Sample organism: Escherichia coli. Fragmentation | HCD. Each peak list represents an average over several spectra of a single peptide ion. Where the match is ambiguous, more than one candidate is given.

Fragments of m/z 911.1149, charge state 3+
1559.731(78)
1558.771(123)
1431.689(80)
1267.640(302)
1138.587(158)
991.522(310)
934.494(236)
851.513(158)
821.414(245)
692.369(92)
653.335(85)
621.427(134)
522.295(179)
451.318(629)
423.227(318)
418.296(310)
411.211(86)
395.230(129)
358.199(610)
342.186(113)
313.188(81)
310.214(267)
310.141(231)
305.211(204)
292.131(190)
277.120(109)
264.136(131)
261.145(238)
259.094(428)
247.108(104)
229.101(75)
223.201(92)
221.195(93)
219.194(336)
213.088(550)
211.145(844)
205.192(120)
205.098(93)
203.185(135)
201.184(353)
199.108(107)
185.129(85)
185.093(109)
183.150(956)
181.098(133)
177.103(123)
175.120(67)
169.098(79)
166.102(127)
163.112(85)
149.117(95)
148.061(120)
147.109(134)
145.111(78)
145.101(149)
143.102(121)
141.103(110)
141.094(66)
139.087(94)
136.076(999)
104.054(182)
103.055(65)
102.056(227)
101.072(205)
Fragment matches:
y1: 148.061
y2: 261.145
y3: 358.199
b1: 418.296
b3: 692.369
b4: 821.414
b5: 934.494
b6: 991.522
b7: 1138.587
b8: 1267.640
b10: 1558.771
PDP internal: 310.141
PLV internal: 310.214
MPL internal: 342.186
PDPL internal: 423.227
PDPLV internal: 522.295
PDPLVM internal: 653.335
immonium Q: 101.072
immonium E: 102.056
immonium M: 104.054
immonium Y: 136.076
whole tag: 305.211
Candidate: [iTRAQ8plex]-IC[Carbamidomethyl]NELGFEYQYPDPLVMPLE - very high
Modified residues: an iTRAQ 8-plex tag on the N-terminus and carbamidomethylation on C2
Chemical formula: C118[13C]7H187N26[15N]O37S2
Monoisotopic mass: 2730.3228 Da
Protein: Protein YeeZ (yeeZ, P0AD12)
Position in protein: 255-274
Residues the ladder does not order: C2-N3, Y9-Q10, Y11-M17